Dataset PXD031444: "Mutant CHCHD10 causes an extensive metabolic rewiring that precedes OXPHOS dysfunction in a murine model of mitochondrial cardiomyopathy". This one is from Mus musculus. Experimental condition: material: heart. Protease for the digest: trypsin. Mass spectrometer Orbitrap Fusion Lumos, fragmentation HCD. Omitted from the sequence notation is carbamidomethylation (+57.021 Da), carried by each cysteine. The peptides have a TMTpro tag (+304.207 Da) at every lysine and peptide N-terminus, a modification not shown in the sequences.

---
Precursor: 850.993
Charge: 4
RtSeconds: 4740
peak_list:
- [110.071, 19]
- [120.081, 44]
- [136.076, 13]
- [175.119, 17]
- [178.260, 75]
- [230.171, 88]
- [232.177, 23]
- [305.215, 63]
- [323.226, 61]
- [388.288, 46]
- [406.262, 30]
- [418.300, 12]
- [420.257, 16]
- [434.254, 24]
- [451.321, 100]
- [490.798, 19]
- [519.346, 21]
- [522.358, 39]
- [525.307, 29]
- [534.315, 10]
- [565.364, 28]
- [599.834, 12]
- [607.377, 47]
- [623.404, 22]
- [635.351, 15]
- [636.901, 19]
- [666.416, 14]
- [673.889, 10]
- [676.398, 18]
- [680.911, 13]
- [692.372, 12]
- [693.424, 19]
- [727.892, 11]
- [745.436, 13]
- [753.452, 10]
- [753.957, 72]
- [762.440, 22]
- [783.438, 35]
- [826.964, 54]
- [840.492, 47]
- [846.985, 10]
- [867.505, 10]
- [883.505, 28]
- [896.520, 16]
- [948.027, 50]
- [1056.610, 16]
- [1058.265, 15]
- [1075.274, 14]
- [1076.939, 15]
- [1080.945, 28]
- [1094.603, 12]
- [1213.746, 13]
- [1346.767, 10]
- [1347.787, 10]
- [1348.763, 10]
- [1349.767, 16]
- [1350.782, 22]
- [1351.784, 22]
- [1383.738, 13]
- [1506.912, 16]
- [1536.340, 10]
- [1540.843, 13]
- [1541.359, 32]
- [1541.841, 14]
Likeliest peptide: TIFKDFYELEPHKFQNK
Conf.: 0.99
Next best: none in contention
Modifications: only the fixed ones
Formula: C136[13C]28H250N28[15N]8O40
Backbone bonds with an ion: 14 of 16
What each peak is:
ion	m/z
imm. H	110.071
imm. F	120.081
imm. Y	136.076
intact tag	305.215
b_1	406.262
y_1	451.321
b_2	519.346
y_2	565.364
b_5++	607.377
y_5++	636.901
b_3	666.416
y_3-NH3	676.398
b_6++	680.911
y_3	693.424
y_7++	753.957
b_7++	762.440
b_8++	826.964
y_4	840.492
b_9++	883.505
b_10++	948.027
y_12++	1094.603
b_5	1213.746
y_7	1506.912